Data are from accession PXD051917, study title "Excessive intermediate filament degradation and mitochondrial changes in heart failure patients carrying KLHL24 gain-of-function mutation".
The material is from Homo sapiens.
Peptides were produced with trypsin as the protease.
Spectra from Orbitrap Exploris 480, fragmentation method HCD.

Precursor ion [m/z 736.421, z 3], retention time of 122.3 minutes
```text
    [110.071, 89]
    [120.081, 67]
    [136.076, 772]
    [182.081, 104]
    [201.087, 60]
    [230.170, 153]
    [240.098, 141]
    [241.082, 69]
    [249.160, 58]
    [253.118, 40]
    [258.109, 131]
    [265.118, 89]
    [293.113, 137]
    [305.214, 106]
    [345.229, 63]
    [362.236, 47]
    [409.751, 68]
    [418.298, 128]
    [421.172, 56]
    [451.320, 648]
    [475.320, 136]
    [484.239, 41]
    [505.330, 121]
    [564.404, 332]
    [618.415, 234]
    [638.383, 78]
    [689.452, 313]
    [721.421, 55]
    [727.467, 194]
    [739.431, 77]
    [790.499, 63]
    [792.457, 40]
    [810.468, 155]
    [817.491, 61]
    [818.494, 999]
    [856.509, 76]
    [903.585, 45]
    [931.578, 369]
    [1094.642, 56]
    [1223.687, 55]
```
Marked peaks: 451.320: y1, 564.404: y2, 727.467: y3, 856.509: y4, 418.298: b1, 505.330: b2, 618.415: b3, 689.452: b4, 818.494: b5, 931.578: b6, 1094.642: b7, 1223.687: b8, 790.499: a5, 903.585: a6, 201.087: internal-AE, 240.098: internal-EQ-H2O, 258.109: internal-EQ, 265.118: internal-YE-CO, 293.113: internal-YE, 421.172: internal-YEQ, 136.076: imm. Y, 305.214: cleaved tag
Candidates:
#1 [TMTpro]-LSLAEIYEQEYIK[TMTpro], probability 99%
Modified residues: a TMTpro tag on the N-terminus and a TMTpro tag on K13; Formula: C90[13C]14H165N17[15N]4O30; Explained intensity: 79%; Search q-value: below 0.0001; From protein: U3 small nucleolar ribonucleoprotein protein MPP10 (MPHOSPH10, O00566); Position in protein: 467-479; Neutral mass: 2206.241 Da; Order taken from the database: none